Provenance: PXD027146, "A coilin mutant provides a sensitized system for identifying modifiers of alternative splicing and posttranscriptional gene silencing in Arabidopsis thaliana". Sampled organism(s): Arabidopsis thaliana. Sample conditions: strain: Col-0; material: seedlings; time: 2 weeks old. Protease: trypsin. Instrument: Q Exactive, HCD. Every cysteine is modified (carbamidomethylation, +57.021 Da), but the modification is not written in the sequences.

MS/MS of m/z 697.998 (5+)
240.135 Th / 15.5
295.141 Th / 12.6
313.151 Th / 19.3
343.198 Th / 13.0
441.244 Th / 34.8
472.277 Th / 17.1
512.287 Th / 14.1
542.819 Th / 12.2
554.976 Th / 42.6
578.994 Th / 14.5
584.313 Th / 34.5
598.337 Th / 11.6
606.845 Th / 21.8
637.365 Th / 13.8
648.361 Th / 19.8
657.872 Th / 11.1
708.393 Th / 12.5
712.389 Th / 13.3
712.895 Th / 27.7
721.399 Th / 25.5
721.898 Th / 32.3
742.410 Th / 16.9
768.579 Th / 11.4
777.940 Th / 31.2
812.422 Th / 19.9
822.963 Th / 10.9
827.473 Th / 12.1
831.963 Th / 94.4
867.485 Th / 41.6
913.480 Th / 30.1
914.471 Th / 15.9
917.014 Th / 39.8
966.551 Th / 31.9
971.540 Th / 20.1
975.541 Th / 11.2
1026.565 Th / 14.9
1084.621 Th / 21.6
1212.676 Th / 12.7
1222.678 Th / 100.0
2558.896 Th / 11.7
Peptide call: TKLEKEELLQTQLVVAPSQKPVITIDHQATK (high)
Molecular formula: C155H265N41O49
Matched intensity: 86%
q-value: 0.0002
Protein's organism: Arabidopsis thaliana
Residues the ladder does not order: T1-E4, K5-L8, T11-Q12, P17-K20, P21-V22, I25-D26, H27-K31
Matched peaks:
* 295.141 = PSQ-H2O internal
* 313.151 = PSQ internal
* 343.198 = LQT internal
* 441.244 = PSQK internal
* 472.277 = b4
* 542.819 = b9 2+
* 554.976 = y15 3+
* 584.313 = y5
* 598.337 = b10-NH3 2+
* 606.845 = b10 2+
* 637.365 = PSQKPV internal
* 648.361 = b11-H2O 2+
* 712.389 = b6-NH3
* 712.895 = b12-NH3 2+
* 721.399 = b12 2+
* 721.898 = b12 2+ iso1
* 777.940 = b13 2+
* 812.422 = y7
* 822.963 = y15-H2O 2+
* 827.473 = b14 2+
* 831.963 = y15 2+
* 867.485 = y16 2+
* 913.480 = y8
* 917.014 = y17 2+
* 966.551 = y18 2+
* 971.540 = b8
* 1026.565 = y9
* 1084.621 = b9
* 1212.676 = b10
* 1222.678 = y11